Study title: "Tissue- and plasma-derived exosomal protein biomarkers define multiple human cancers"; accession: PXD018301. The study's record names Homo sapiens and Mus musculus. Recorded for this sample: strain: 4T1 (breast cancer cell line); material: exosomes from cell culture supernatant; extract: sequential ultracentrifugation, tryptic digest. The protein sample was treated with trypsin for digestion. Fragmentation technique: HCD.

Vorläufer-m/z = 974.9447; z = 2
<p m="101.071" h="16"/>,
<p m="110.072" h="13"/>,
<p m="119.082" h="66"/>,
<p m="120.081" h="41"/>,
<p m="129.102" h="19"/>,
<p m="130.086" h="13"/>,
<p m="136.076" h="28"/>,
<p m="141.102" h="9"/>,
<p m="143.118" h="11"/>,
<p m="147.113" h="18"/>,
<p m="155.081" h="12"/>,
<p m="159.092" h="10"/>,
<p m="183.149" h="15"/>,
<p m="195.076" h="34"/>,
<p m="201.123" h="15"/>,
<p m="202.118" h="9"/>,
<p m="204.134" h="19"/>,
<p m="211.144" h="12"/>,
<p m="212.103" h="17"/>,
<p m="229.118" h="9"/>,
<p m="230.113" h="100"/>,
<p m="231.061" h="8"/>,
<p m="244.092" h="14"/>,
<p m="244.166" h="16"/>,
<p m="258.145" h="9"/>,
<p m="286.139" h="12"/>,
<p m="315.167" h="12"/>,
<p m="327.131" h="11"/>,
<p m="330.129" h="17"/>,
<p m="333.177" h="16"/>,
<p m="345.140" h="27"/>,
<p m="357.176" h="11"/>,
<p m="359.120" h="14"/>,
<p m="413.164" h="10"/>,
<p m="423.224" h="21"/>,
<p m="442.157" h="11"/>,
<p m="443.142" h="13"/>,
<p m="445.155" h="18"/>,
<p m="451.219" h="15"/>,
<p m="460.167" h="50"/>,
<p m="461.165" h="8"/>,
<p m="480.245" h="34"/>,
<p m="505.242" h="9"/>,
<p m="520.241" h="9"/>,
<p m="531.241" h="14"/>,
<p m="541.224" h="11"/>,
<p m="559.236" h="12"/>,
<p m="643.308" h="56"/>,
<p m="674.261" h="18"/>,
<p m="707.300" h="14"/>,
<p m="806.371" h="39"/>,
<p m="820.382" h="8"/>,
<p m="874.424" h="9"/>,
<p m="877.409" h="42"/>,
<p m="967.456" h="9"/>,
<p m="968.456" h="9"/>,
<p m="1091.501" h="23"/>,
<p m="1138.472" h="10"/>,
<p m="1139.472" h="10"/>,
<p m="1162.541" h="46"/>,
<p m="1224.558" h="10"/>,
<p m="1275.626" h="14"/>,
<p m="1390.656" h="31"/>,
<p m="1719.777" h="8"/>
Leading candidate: TQDDVDIADVAYYFE(cam)K, likely
Measured neutral mass: 1947.875 Da
Fragment annotation:
<p m="101.071" h="16"/> imm Q,
<p m="110.072" h="13"/> unknown,
<p m="119.082" h="66"/> unknown,
<p m="120.081" h="41"/> imm F,
<p m="129.102" h="19"/> y1-H2O,
<p m="130.086" h="13"/> y1-NH3,
<p m="136.076" h="28"/> imm Y,
<p m="141.102" h="9"/> unknown,
<p m="143.118" h="11"/> unknown,
<p m="147.113" h="18"/> y1,
<p m="155.081" h="12"/> unknown,
<p m="159.092" h="10"/> unknown,
<p m="183.149" h="15"/> unknown,
<p m="195.076" h="34"/> unknown,
<p m="201.123" h="15"/> int DI-CO,
<p m="202.118" h="9"/> a2,
<p m="204.134" h="19"/> unknown,
<p m="211.144" h="12"/> unknown,
<p m="212.103" h="17"/> b2-H2O,
<p m="229.118" h="9"/> int DI,
<p m="230.113" h="100"/> b2,
<p m="231.061" h="8"/> int DD,
<p m="244.092" h="14"/> int QD,
<p m="244.166" h="16"/> unknown,
<p m="258.145" h="9"/> unknown,
<p m="286.139" h="12"/> int ADV,
<p m="315.167" h="12"/> y2-H2O,
<p m="327.131" h="11"/> b3-H2O,
<p m="330.129" h="17"/> int DDV,
<p m="333.177" h="16"/> y2,
<p m="345.140" h="27"/> b3,
<p m="357.176" h="11"/> int ADVA,
<p m="359.120" h="14"/> int QDD,
<p m="413.164" h="10"/> unknown,
<p m="423.224" h="21"/> unknown,
<p m="442.157" h="11"/> b4-H2O,
<p m="443.142" h="13"/> b4-NH3,
<p m="445.155" h="18"/> int DDVD,
<p m="451.219" h="15"/> unknown,
<p m="460.167" h="50"/> b4,
<p m="461.165" h="8"/> unknown,
<p m="480.245" h="34"/> y3,
<p m="505.242" h="9"/> unknown,
<p m="520.241" h="9"/> unknown,
<p m="531.241" h="14"/> a5,
<p m="541.224" h="11"/> b5-H2O,
<p m="559.236" h="12"/> b5,
<p m="643.308" h="56"/> y4,
<p m="674.261" h="18"/> b6,
<p m="707.300" h="14"/> unknown,
<p m="806.371" h="39"/> y5,
<p m="820.382" h="8"/> unknown,
<p m="874.424" h="9"/> unknown,
<p m="877.409" h="42"/> y6,
<p m="967.456" h="9"/> unknown,
<p m="968.456" h="9"/> unknown,
<p m="1091.501" h="23"/> y8,
<p m="1138.472" h="10"/> unknown,
<p m="1139.472" h="10"/> unknown,
<p m="1162.541" h="46"/> y9,
<p m="1224.558" h="10"/> unknown,
<p m="1275.626" h="14"/> y10,
<p m="1390.656" h="31"/> y11,
<p m="1719.777" h="8"/> y14